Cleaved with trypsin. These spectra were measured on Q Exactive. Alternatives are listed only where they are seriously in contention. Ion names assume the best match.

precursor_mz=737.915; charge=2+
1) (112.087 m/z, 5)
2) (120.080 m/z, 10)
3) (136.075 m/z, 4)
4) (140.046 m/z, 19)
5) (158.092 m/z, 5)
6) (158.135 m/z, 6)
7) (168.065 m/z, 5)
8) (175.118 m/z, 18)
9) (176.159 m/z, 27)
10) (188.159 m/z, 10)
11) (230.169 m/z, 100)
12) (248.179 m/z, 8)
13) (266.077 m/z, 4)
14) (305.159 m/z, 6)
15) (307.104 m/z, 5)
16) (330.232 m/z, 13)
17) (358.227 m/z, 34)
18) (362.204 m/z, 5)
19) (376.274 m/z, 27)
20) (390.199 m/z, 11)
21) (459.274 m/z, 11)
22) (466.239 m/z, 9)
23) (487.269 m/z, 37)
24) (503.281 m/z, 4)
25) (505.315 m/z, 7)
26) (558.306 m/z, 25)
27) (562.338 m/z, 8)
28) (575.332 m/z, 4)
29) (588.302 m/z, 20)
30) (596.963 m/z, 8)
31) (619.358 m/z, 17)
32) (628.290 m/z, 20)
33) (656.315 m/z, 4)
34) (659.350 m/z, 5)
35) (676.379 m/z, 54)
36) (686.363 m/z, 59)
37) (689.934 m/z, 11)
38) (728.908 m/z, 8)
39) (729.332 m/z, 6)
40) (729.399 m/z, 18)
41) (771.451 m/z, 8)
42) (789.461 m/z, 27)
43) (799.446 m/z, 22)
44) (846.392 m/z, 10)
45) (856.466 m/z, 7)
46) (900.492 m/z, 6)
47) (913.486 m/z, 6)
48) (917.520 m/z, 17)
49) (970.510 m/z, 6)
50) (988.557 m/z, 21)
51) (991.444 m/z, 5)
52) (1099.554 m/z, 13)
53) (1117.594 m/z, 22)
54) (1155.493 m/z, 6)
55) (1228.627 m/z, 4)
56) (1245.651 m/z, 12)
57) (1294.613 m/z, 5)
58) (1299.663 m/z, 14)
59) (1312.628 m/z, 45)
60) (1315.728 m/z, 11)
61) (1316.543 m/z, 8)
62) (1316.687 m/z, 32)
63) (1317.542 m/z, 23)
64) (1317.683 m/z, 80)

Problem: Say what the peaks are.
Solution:
y1	376.274
y2	505.315
y3	562.338
y4	619.358
y5	676.379
y6	789.461
y7	917.520
y8	988.557
y9	1117.594
b1	358.227
b2	487.269
b3	558.306
b4	686.363
b5	799.446
b6	856.466
b7	913.486
b8	970.510
b9	1099.554
y5-NH3	659.350
y7-NH3	900.492
a1	330.232
a2	459.274
a5	771.451
precursor-H2O²⁺	728.908
precursor-NH3²⁺	729.399
intact tag	230.169

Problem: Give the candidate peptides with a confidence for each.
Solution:
  [TMT6plex]-QEAQIGGGQ[Deamidated]K[TMT6plex] [99%]